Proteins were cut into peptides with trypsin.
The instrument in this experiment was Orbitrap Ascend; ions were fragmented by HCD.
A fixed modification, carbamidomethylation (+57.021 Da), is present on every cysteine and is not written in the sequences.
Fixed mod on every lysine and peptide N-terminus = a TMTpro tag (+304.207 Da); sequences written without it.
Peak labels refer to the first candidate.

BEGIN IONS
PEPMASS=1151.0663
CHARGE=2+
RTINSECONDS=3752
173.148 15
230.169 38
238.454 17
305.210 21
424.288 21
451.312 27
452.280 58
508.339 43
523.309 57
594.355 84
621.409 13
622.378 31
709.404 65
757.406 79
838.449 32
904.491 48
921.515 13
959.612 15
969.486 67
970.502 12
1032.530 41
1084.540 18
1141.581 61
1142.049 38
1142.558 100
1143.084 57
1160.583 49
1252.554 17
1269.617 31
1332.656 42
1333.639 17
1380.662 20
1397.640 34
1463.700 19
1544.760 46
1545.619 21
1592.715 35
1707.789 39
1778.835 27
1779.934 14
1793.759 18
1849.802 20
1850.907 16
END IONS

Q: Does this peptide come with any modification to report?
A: Nope.

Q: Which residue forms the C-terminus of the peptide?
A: Lysine, i.e. K.

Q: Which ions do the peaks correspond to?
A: 305.210 whole tag | 424.288 a1 | 451.312 y1 | 452.280 b1 | 508.339 y2 | 523.309 b2 | 594.355 b3 | 622.378 y3 | 709.404 y4 | 757.406 b4 | 838.449 y5 | 904.491 b5 | 969.486 y6 | 1032.530 b6 | 1084.540 y7 | 1142.049 parent-H2O 2+ | 1142.558 parent-NH3 2+ | 1160.583 b7 | 1252.554 y9-NH3 | 1269.617 y9 | 1332.656 b9 | 1380.662 y10-NH3 | 1397.640 y10 | 1463.700 b10 | 1544.760 y11 | 1592.715 b11 | 1707.789 y12 | 1778.835 y13

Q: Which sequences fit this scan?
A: FAAYFQQGDMESNGK (99%)

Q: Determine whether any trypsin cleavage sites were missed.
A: None were missed.

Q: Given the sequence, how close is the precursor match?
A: We calculate m/z 1151.0769, so the error is -9.2 ppm.